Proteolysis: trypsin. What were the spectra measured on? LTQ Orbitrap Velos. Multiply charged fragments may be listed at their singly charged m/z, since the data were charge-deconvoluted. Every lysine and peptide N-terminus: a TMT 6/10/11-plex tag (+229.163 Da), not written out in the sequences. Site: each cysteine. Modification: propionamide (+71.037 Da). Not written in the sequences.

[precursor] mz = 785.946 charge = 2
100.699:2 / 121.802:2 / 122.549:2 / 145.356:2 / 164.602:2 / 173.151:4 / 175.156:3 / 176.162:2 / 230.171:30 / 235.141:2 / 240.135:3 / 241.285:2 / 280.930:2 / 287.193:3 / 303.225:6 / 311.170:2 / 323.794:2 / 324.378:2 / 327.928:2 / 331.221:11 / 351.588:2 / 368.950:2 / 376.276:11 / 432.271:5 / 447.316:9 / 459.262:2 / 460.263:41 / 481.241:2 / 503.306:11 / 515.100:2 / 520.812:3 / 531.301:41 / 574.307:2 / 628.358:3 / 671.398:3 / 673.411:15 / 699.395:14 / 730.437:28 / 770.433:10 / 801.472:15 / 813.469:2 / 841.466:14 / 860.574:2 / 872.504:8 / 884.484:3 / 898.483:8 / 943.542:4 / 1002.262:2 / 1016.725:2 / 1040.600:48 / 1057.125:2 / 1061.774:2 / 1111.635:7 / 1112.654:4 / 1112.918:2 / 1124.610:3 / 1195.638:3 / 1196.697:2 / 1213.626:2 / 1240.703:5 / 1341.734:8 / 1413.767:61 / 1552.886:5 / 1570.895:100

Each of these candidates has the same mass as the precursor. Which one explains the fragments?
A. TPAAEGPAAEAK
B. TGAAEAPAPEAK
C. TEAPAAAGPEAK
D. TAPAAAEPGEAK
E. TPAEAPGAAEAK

TEAPAAAGPEAK, choice C. b and y ions that find a matching peak: 6 for A, 6 for B, 18 for C, 6 for D and 8 for E.

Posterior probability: 99%
Interpreted peaks: 230.171 (cleaved tag), 240.135 (int. APA), 303.225 (a1), 331.221 (b1), 376.276 (y1), 432.271 (a2), 447.316 (y2), 460.263 (b2), 503.306 (a3), 520.812 (y9^2+), 531.301 (b3), 628.358 (b4), 671.398 (a5), 673.411 (y4), 699.395 (b5), 730.437 (y5), 770.433 (b6), 801.472 (y6), 813.469 (a7), 841.466 (b7), 872.504 (y7), 898.483 (b8), 943.542 (y8), 1040.600 (y9), 1111.635 (y10), 1195.638 (b11), 1240.703 (y11), 1570.895 (parent)